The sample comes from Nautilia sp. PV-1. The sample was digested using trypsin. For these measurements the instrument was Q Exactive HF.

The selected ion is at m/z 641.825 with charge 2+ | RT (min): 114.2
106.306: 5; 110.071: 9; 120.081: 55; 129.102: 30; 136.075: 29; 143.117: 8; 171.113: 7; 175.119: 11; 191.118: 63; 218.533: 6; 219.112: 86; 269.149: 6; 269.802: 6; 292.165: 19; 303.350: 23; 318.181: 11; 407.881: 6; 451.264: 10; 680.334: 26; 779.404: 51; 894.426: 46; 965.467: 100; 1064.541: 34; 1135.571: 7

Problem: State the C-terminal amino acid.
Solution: Residue: arginine (R).

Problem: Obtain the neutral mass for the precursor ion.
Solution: 1281.635 Da, calculated as (m/z − 1.00728) × 2.

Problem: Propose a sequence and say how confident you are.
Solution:
  FAVADVNDLYR (0.99)

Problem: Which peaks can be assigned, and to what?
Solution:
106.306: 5 [n/a]; 110.071: 9 [n/a]; 120.081: 55 [imm F]; 129.102: 30 [n/a]; 136.075: 29 [imm Y]; 143.117: 8 [AV-CO internal]; 171.113: 7 [AV internal]; 175.119: 11 [y1]; 191.118: 63 [a2]; 218.533: 6 [n/a]; 219.112: 86 [b2]; 269.149: 6 [n/a]; 269.802: 6 [n/a]; 292.165: 19 [n/a]; 303.350: 23 [n/a]; 318.181: 11 [b3]; 407.881: 6 [n/a]; 451.264: 10 [y3]; 680.334: 26 [y5]; 779.404: 51 [y6]; 894.426: 46 [y7]; 965.467: 100 [y8]; 1064.541: 34 [y9]; 1135.571: 7 [y10]

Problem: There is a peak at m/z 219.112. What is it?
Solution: The signal at m/z 219.112 is annotated b2: the first 2 residues (FA), charge 1+.

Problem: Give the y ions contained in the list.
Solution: y1, y3, y5, y6, y7, y8, y9 and y10.

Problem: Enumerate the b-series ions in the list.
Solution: b2 and b3.

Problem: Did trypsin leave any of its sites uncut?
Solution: Zero missed sites.